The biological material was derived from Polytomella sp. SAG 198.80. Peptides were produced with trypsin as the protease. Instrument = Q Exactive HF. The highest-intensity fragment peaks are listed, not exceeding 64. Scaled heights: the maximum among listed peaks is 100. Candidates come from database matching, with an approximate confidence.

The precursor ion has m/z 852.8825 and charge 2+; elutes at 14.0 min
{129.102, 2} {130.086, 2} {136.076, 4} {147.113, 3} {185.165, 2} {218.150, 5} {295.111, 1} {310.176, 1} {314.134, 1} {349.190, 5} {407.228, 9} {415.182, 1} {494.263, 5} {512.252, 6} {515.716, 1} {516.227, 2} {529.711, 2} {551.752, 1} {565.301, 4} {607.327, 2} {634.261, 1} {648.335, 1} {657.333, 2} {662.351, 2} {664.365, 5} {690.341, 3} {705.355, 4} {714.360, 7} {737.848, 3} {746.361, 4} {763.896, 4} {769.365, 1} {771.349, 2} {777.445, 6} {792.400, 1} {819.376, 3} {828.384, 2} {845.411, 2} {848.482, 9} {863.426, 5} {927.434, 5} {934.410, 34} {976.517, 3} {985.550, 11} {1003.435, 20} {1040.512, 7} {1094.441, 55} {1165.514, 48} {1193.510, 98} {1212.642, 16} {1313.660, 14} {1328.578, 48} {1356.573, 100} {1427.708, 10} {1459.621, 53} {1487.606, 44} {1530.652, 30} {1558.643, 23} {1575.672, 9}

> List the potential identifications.
[Acetyl]-STTTTREDC[Carbamidomethyl]VYMAK
Confidence: confident

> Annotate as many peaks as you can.
129.102 = y(1)-H2O+, 130.086 = y(1)-NH3+, 136.076 = imm(Y), 147.113 = y(1)+, 218.150 = y(2)+, 295.111 = YM internal, 314.134 = b(3)-H2O+, 349.190 = y(3)+, 415.182 = b(4)-H2O+, 512.252 = y(4)+, 516.227 = b(5)-H2O+, 662.351 = a(6)+, 690.341 = b(6)+, 771.349 = y(6)+, 819.376 = b(7)+, 934.410 = b(8)+, 1094.441 = b(9)+, 1165.514 = a(10)+, 1193.510 = b(10)+, 1328.578 = a(11)+, 1356.573 = b(11)+, 1459.621 = a(12)+, 1487.606 = b(12)+, 1530.652 = a(13)+, 1558.643 = b(13)+